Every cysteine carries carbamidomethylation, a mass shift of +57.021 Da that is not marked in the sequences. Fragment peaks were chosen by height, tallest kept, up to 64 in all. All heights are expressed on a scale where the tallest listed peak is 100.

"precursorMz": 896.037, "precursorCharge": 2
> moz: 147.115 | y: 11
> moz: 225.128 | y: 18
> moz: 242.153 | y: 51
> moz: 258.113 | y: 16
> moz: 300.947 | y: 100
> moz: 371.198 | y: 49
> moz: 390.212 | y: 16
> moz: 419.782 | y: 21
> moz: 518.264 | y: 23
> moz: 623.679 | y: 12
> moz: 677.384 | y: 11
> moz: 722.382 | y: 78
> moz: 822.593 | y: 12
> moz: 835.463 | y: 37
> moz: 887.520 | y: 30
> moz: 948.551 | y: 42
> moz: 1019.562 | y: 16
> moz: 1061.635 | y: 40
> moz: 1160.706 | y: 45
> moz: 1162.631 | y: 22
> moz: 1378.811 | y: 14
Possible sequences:
1. LQEFIVILLPYESVK: high
PTMs: none
Neutral mass: 1790.059 Da
Order taken from the database: L1-Q2, P10-V14
Fragment assignments: 147.115: y1 | 722.382: y6 | 835.463: y7 | 948.551: y8 | 1061.635: y9 | 1160.706: y10 | 242.153: b2 | 371.198: b3 | 518.264: b4 | 225.128: b2-NH3 | 887.520: parent-NH3++ | 258.113: internal-QE

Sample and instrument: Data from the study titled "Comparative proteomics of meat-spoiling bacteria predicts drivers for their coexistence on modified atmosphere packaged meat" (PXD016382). Sample details: material: bacterial cells; medium: meat simulation medium; time: exponential growth phase. Proteins were cut into peptides with trypsin. Note that the data were acquired on Q Exactive HF-X with HCD fragmentation.